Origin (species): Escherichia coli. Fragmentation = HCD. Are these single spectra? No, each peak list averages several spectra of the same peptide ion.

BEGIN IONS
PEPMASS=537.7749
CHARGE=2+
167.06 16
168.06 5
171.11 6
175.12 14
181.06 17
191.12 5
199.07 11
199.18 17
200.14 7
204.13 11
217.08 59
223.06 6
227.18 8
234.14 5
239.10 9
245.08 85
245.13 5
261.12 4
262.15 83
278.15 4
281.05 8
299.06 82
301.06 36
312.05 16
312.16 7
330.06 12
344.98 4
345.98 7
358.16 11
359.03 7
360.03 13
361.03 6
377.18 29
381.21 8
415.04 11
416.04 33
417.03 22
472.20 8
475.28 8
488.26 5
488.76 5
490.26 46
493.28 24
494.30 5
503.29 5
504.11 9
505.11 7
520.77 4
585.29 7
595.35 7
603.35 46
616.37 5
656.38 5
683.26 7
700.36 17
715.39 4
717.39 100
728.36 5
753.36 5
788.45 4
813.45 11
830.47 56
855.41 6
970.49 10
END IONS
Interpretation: DELNLLDSR (99%)
Chemical formula: C44H75N13O18
Calculated monoisotopic mass: 1073.5353 Da
Share of listed intensity explained: 54%
Bond coverage: 7 of 8
From protein: GDP-L-fucose synthase (fcl, P32055)
Residues: 37-45
Fragment matches:
175.12 y1+ +R
262.15 y2+ +S
377.18 y3+ +D
490.26 y4+ +L
603.35 y5+ +L
717.39 y6+ +N
830.47 y7+ +L
245.08 b2+ +DE
358.16 b3+ +L
472.20 b4+ +N
585.29 b5+ +L
245.13 y2-NH3+
700.36 y6-NH3+
813.45 y7-NH3+
217.08 a2+
199.18 int. LL-CO
227.18 int. LL